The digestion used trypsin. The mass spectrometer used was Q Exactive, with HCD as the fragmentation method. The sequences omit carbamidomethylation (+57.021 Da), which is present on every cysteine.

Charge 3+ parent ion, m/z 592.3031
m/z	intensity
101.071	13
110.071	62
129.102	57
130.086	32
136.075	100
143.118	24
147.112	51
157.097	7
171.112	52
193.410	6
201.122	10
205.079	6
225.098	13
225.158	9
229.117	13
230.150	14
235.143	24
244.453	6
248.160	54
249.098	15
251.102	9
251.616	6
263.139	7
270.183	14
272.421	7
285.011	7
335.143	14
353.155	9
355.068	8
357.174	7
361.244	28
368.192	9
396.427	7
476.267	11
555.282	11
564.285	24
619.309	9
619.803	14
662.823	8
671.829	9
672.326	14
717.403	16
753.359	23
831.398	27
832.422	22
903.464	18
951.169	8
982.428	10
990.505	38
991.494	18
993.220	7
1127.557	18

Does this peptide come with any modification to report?
None.

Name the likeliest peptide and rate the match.
LGVYSQHSADQLDLTK
Chance of being right: 0.99

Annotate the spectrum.
imm(Q) = 101.071 | imm(H) = 110.071 | y1-H2O = 129.102 | y1-NH3 = 130.086 | imm(Y) = 136.075 | a2 = 143.118 | y1 = 147.112 | int GV = 157.097 | b2 = 171.112 | int LD-CO = 201.122 | int HS = 225.098 | int LD = 229.117 | y2-H2O = 230.150 | int VY-CO = 235.143 | y2 = 248.160 | int YS = 251.102 | int VY = 263.139 | b3 = 270.183 | int SQH-H2O = 335.143 | int SQH = 353.155 | int DQL = 357.174 | y3 = 361.244 | y4 = 476.267 | y10-H2O^2+ = 555.282 | y10^2+ = 564.285 | y11-H2O^2+ = 619.309 | y11-NH3^2+ = 619.803 | y12-H2O^2+ = 662.823 | y12^2+ = 671.829 | y12^2+ M+1 = 672.326 | y6 = 717.403 | y13^2+ = 753.359 | y15^2+ = 831.398 | y7 = 832.422 | y8 = 903.464 | y9 = 990.505 | y10 = 1127.557

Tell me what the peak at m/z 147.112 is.
m/z 147.112 is labelled y1, which refers to the last residue (K), charge 1+.

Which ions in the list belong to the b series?
b2 and b3.